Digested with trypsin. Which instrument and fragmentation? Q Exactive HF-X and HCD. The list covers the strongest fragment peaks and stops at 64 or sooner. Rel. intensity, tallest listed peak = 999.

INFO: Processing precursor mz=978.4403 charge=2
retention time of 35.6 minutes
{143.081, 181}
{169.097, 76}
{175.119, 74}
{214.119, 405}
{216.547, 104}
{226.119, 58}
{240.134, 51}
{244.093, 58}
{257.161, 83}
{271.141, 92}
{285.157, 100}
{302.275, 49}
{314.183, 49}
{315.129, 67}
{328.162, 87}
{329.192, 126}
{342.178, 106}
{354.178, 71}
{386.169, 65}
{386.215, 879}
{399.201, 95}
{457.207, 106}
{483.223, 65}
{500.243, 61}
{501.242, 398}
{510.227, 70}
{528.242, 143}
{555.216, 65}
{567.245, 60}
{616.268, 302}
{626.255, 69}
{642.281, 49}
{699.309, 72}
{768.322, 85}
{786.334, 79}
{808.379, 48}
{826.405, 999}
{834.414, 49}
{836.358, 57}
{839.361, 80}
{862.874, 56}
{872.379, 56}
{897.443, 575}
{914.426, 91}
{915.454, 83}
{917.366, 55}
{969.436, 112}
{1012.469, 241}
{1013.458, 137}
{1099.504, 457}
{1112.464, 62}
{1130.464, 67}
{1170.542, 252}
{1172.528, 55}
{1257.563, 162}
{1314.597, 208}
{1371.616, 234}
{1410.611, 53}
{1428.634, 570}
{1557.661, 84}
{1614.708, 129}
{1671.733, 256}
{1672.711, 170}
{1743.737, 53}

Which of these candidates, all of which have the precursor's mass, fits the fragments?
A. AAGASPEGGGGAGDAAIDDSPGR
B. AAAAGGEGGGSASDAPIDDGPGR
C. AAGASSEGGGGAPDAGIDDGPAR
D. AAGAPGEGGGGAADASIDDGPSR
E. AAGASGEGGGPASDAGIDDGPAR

B; AAAAGGEGGGSASDAPIDDGPGR. Tally of matched b and y ions: 4 for A, 28 for B, 3 for C, 3 for D and 3 for E.

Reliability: very high, 99%
What each peak is:
826.405	y8
386.215	y4
897.443	y9
1428.634	y16
1099.504	y11
214.119	b3
501.242	y5
616.268	y6
1671.733	y19
1170.542	y12
1012.469	y10
1371.616	y15
1314.597	y14
143.081	b2
1257.563	y13
528.242	b7
1614.708	y18
329.192	y3
969.436	precursor-H2O++
342.178	b5
285.157	b4
399.201	b6
271.141	AAAG internal
768.322	b11-H2O
1557.661	y17
257.161	a4
839.361	b12-H2O
786.334	b11
169.097	AP internal
175.119	y1
699.309	b10
510.227	b7-H2O
315.129	AGGE internal
1130.464	b15
1112.464	b15-H2O
500.243	a7
567.245	b8-H2O
244.093	GGE internal
836.358	y19++
862.874	y20-H2O++
1410.611	y16-H2O
314.183	a5
642.281	b9